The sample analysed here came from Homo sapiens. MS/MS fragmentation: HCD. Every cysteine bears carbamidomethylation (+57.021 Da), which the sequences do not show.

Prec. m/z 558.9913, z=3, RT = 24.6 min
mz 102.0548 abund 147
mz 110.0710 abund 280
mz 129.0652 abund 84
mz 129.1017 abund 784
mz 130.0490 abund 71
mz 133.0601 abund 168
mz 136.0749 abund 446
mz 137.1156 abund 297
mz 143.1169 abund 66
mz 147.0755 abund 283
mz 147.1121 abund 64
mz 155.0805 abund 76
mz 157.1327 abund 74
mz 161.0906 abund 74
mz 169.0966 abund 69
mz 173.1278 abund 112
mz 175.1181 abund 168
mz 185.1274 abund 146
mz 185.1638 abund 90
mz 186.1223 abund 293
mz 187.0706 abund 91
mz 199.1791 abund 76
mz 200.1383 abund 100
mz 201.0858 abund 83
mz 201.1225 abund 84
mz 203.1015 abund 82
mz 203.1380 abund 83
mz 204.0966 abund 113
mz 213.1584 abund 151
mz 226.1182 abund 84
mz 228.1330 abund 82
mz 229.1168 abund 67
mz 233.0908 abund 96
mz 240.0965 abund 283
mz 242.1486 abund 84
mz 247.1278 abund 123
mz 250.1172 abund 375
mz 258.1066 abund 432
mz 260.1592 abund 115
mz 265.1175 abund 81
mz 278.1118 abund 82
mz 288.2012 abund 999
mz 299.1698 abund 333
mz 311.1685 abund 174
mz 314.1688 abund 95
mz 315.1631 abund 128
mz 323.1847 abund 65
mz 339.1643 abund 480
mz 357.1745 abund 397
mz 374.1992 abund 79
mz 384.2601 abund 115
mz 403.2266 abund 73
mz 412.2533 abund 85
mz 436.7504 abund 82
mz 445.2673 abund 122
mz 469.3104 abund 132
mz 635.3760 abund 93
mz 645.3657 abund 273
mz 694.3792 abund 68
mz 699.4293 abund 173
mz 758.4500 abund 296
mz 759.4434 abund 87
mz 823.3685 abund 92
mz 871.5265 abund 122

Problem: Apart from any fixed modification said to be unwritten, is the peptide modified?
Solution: Negative.

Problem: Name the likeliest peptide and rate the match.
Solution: NYKGKNVLINKDIR
Assignment confidence: 99%

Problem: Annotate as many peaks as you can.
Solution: Imm-Y at 136.0749 | y1 at 175.1181 | a2 at 250.1172 | b2 at 278.1118 | y2 at 288.2012 | y5 2+ at 323.1847 | y3 at 403.2266 | int LINK at 469.3104 | y11 2+ at 635.3760 | y5 at 645.3657 | b12 2+ at 694.3792 | y12 2+ at 699.4293 | y6 at 758.4500 | y7 at 871.5265

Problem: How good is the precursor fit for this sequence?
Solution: Calculated m/z: 558.9932; error: -3.3 ppm.